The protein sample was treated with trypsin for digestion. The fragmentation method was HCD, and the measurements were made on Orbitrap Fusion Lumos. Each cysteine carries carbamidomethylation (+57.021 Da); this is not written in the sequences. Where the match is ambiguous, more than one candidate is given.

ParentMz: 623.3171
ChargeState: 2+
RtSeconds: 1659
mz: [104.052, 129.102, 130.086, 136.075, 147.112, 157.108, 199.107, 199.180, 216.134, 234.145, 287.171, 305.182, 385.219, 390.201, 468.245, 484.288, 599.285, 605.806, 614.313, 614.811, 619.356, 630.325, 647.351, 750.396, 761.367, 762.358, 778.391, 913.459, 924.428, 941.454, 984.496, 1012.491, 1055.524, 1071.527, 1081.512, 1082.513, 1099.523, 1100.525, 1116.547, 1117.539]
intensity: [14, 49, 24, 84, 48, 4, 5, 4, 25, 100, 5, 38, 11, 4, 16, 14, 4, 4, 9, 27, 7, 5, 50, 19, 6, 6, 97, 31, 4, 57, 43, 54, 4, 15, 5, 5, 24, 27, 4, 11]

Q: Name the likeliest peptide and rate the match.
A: {"RVEVYMYASK": 0.99}

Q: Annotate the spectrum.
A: 104.052 M immonium | 129.102 y1-H2O | 130.086 y1-NH3 | 136.075 Y immonium | 147.112 y1 | 216.134 y2-H2O | 234.145 y2 | 287.171 y3-H2O | 305.182 y3 | 385.219 b3 | 468.245 y4 | 484.288 b4 | 599.285 y5 | 614.313 precursor-H2O^2+ | 614.811 precursor-NH3^2+ | 619.356 a5 | 630.325 b5-NH3 | 647.351 b5 | 750.396 a6 | 761.367 b6-NH3 | 778.391 b6 | 913.459 a7 | 924.428 b7-NH3 | 941.454 b7 | 984.496 a8 | 1012.491 b8 | 1071.527 y9-H2O | 1081.512 b9-H2O | 1082.513 b9-H2O iso1 | 1099.523 b9 | 1100.525 b9 iso1

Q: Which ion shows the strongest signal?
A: It is y2 at m/z 234.145: the last 2 residues (SK), charge 1+.

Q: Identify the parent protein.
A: OmpA-like domain-containing protein (CTM50_02690, A0A2D3NAQ1), residues 206 to 215; number of other genes with the same peptide: 10.

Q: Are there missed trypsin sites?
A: Missed cleavage count: 1; located after R1.

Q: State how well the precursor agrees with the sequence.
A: Taking 623.3184 as the calculated m/z, the error equals -2.2 ppm.